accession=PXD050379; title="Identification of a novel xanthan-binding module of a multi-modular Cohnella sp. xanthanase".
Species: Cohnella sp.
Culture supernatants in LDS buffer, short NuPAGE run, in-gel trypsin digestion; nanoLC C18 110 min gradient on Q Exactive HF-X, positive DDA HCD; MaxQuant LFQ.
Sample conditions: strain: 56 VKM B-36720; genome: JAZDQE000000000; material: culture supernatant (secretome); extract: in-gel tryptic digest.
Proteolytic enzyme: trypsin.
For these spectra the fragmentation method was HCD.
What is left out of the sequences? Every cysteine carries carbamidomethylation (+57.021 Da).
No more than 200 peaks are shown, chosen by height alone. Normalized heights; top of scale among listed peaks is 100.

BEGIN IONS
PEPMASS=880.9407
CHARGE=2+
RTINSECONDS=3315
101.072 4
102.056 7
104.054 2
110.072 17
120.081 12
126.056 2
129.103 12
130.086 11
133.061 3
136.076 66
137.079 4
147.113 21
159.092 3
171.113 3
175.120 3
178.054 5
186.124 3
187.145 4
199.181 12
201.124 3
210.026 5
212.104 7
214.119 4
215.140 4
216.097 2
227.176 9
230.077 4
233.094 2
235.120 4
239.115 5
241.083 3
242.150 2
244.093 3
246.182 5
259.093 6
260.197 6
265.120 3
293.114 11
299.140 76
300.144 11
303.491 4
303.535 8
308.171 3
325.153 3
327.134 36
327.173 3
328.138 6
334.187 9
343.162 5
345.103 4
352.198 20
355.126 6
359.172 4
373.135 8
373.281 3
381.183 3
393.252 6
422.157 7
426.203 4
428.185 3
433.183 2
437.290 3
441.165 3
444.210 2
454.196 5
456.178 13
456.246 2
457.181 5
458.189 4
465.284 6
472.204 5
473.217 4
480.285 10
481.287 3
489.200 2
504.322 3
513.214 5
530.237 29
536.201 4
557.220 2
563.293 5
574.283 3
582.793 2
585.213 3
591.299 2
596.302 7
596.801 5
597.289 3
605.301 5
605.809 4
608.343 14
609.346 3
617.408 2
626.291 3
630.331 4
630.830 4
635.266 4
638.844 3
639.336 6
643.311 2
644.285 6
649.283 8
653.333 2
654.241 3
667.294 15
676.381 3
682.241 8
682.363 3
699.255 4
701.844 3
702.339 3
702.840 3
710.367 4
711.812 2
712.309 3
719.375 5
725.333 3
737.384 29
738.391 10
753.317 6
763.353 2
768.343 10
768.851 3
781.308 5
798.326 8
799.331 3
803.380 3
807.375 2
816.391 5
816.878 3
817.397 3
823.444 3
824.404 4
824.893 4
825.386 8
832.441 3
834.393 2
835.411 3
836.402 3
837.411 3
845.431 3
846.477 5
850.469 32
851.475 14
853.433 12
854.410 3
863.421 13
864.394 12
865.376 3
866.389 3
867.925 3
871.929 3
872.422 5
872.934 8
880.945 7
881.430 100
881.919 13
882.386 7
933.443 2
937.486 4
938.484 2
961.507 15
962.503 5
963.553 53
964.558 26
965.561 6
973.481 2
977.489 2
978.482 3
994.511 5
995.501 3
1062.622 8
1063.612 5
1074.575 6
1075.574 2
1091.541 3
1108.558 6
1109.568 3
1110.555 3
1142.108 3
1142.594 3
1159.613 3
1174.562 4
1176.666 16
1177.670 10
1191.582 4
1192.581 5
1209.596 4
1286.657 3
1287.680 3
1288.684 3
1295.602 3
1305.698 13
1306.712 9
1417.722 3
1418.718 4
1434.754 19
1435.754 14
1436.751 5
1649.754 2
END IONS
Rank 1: YYEENVLLEQSFVK [0.99]
Monoisotopic mass: 1759.8669 Da; Precursor error: -0.0 ppm; Matched intensity: 51%; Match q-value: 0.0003; Order not fixed by the main ion series: none
Marked peaks: 101.072 imm(Q), 102.056 imm(E), 120.081 imm(F), 129.103 y1-H2O+, 130.086 y1-NH3+, 136.076 imm(Y), 137.079 imm(Y) isotope, 147.113 y1+, 186.124 int. NV-CO, 199.181 int. LL-CO, 214.119 int. NV, 216.097 int. QS, 227.176 int. LL, 241.083 int. EE-H2O, 244.093 int. EN, 246.182 y2+, 259.093 int. EE, 265.120 int. YE-CO, 293.114 int. YE, 299.140 a2+, 300.144 a2+ isotope, 325.153 int. ENV-H2O, 327.134 b2+, 328.138 b2+ isotope, 343.162 int. ENV, 355.126 int. EEN-H2O, 373.135 int. EEN, 393.252 y3+, 422.157 int. YEE, 428.185 a3+, 456.178 b3+, 456.246 int. ENVL, 457.181 b3+ isotope, 472.204 int. EENV, 480.285 y4+, 481.287 y4+ isotope, 536.201 int. YEEN, 608.343 y5+, 609.346 y5+ isotope, 682.241 b5-NH3+, 719.375 y6-H2O+, 737.384 y6+, 738.391 y6+ isotope, 781.308 b6-NH3+, 798.326 b6+, 799.331 b6+ isotope, 850.469 y7+, 851.475 y7+ isotope, 871.929 p-H2O++, 872.422 p-NH3++, 880.945 p++, 963.553 y8+, 964.558 y8+ isotope, 965.561 y8+ 2nd isotope, 1062.622 y9+, 1176.666 y10+, 1177.670 y10+ isotope, 1305.698 y11+, 1306.712 y11+ isotope, 1417.722 y12-NH3+, 1418.718 y12-NH3+ isotope, 1434.754 y12+, 1435.754 y12+ isotope, 1436.751 y12+ 2nd isotope